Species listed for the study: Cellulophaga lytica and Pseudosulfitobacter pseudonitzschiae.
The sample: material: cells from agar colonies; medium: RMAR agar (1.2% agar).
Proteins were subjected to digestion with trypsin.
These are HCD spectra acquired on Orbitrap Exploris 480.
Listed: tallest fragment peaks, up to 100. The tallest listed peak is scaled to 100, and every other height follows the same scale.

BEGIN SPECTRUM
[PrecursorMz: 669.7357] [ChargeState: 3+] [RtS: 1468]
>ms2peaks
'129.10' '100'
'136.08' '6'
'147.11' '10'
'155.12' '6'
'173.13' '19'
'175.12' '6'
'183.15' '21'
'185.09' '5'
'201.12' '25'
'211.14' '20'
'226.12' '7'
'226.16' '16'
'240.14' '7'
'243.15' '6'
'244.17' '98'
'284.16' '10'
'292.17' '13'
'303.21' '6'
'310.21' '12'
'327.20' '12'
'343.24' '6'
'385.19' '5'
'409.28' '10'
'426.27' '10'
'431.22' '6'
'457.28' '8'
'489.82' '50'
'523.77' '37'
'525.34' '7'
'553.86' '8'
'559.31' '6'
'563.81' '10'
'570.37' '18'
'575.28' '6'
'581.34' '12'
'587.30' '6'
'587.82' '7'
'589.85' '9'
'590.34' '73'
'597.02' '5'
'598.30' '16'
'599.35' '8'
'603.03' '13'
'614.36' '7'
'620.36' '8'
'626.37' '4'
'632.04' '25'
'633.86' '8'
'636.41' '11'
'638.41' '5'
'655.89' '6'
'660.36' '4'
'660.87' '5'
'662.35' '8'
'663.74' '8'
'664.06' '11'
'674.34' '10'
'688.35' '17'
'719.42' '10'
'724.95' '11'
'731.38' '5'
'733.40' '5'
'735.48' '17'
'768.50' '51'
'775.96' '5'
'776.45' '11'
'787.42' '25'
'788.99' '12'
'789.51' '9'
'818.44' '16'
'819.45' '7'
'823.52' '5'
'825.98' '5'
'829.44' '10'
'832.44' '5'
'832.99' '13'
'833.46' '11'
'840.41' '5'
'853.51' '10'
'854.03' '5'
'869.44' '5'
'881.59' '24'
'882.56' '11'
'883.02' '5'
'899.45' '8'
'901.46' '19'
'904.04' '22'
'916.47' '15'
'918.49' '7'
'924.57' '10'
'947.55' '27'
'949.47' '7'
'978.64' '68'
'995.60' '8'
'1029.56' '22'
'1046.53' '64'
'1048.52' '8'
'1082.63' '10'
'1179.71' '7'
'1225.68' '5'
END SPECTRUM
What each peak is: y1 at 147.11 | y2 at 244.17 | y3 at 343.24 | y4 at 457.28 | y5 at 570.37 | y7 at 768.50 | y8 at 881.59 | y9 at 978.64 | y9(2+) at 489.82 | y10(2+) at 553.86 | y13(2+) at 724.95 | y14(2+) at 788.99 | y15(2+) at 853.51 | y16(2+) at 904.04 | y16(3+) at 603.03 | y17(2+) at 947.55 | y17(3+) at 632.04 | b2 at 201.12 | b4 at 431.22 | b5 at 559.31 | b6 at 688.35 | b7 at 787.42 | b8 at 901.46 | b9 at 1029.56 | b10(2+) at 563.81 | b11(2+) at 620.36 | b13(2+) at 719.42 | b14(2+) at 775.96 | b15(2+) at 832.99 | y1-H2O at 129.10 | y2-H2O at 226.16 | b3-H2O at 284.16 | b12-H2O(2+) at 660.87 | a2 at 173.13 | precursor-H2O(3+) at 663.74 | precursor-NH3(3+) at 664.06 | PL-CO internal at 183.15 | PL internal at 211.14 | NK internal at 243.15 | PLV internal at 310.21 | VIN internal at 327.20 | PLVV internal at 409.28 | VVIN internal at 426.27 | PLVVIN internal at 636.41
Suggested sequence: ISTEKEVNKPLVVINVPK (confident)
Modified residues: none
Error: +3.8 ppm
Matched intensity: 61%
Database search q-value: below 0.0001
Source protein: Deacetylase PdaC domain-containing protein (Celly_1064, F0RET8)
Location: 30-47
Precursor neutral mass: 2006.185 Da
Residues the ladder does not order: none